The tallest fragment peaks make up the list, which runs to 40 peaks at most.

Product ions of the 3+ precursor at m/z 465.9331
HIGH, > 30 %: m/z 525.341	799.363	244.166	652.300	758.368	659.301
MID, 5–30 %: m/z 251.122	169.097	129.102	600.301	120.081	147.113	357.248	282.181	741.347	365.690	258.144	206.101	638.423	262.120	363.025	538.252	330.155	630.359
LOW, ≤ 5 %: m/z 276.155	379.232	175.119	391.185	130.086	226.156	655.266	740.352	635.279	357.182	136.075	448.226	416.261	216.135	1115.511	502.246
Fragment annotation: 147.113 = y1, 244.166 = y2, 357.248 = y3, 525.341 = y5, 638.423 = y6, 659.301 = b6, 330.155 = b6++, 758.368 = b7, 129.102 = y1-H2O, 130.086 = y1-NH3, 226.156 = y2-H2O, 740.352 = b7-H2O, 741.347 = b7-NH3, 169.097 = internal PA, 216.135 = internal SK, 282.181 = internal LPA, 379.232 = internal PALP
Putative IDs:
- ASKQEDVLPALPK [0.99]
Modifications: none
Molecular formula: C62H106N16O20
Theoretical neutral mass: 1394.7769 Da
Mass error: +0.4 ppm
Share of listed intensity explained: 60%
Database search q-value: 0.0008
Species: Trichoplusia ni
Measured neutral mass: 1394.777 Da
Stretches of unproven order: A1-D6, P9-A10

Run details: The study covers Spodoptera frugiperda and Trichoplusia ni. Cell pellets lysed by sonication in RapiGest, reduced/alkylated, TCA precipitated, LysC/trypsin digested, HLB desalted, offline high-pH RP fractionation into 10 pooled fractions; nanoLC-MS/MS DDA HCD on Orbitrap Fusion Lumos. Recorded for this sample: strain: High Five; material: cells; extract: tryptic peptides, high pH reversed-phase prefractionated; method: MaxQuant Andromeda peak list, HCD FTMS. The protein sample was treated with trypsin for digestion. Fragment peaks have been charge-reduced to 1+ wherever their charge could be determined.